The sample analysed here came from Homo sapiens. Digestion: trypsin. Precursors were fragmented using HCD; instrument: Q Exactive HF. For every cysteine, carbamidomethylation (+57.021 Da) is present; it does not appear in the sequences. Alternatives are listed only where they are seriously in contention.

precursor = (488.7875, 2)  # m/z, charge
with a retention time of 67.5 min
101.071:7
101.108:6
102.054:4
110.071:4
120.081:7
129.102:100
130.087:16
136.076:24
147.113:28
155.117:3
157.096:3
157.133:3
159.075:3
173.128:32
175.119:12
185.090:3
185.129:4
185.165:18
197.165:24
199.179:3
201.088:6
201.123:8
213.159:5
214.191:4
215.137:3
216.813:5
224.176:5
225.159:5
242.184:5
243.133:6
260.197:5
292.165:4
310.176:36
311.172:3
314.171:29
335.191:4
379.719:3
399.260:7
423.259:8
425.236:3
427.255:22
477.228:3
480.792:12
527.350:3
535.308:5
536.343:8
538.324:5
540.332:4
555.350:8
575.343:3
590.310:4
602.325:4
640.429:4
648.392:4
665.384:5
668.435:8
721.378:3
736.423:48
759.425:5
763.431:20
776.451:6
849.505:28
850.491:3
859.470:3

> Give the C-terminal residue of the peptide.
Lysine (K)

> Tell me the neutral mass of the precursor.
It is 975.560 Da, since (m/z − 1.00728) × 2 gives that value.

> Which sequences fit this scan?
TVQLSITSK - almost certain, 99%

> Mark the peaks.
y1 (147.11), y3 (335.19), y5 (535.31), y6 (648.39), y7 (776.45), b2 (201.12), y1-H2O (129.10), y1-NH3 (130.09), y7-NH3 (759.43), y7-H2O++ (379.72), b3-H2O (311.17), b4-NH3 (425.24), a2 (173.13), immonium Q (101.07), immonium K (101.11)

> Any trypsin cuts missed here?
Zero missed sites.